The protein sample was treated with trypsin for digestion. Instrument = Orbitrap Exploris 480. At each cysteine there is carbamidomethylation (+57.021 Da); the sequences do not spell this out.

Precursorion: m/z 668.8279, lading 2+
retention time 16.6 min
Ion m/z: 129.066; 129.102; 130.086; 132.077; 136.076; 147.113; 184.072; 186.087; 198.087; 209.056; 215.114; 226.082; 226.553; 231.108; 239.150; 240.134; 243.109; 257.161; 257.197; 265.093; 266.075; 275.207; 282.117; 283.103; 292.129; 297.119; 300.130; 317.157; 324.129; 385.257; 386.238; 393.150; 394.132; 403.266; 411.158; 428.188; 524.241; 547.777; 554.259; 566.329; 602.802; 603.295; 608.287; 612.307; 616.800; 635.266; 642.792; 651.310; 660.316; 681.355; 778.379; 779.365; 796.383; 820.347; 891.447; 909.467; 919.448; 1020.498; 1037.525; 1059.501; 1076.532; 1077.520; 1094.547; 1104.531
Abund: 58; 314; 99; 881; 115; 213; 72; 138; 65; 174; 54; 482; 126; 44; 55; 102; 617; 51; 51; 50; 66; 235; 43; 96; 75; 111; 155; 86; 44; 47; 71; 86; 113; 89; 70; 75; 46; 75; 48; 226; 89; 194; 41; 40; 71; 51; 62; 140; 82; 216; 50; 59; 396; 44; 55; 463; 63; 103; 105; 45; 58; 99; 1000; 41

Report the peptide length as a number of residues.
It contains 11 residues.

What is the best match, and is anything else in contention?
NQGQLDDYQKK
Confidence: 99%

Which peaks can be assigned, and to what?
129.102 [y1-H2O] | 130.086 [y1-NH3] | 136.076 [imm(Y)] | 147.113 [y1] | 186.087 [internal QG] | 215.114 [a2] | 226.082 [b2-NH3] | 243.109 [b2] | 257.161 [internal QK] | 257.197 [y2-H2O] | 275.207 [y2] | 282.117 [b3-H2O] | 283.103 [b3-NH3] | 292.129 [internal YQ] | 300.130 [b3] | 385.257 [y3-H2O] | 386.238 [y3-NH3] | 403.266 [y3] | 411.158 [b4-NH3] | 428.188 [b4] | 524.241 [b5-NH3] | 547.777 [y9++] | 566.329 [y4] | 602.802 [y10-H2O++] | 603.295 [y10-NH3++] | 660.316 [prec-NH3++] | 681.355 [y5] | 778.379 [y6-H2O] | 796.383 [y6] | 909.467 [y7] | 1020.498 [y8-NH3] | 1037.525 [y8] | 1076.532 [y9-H2O] | 1077.520 [y9-NH3] | 1094.547 [y9]

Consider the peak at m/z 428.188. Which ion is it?
m/z 428.188, ion b4, the first 4 residues (NQGQ), charge 1+.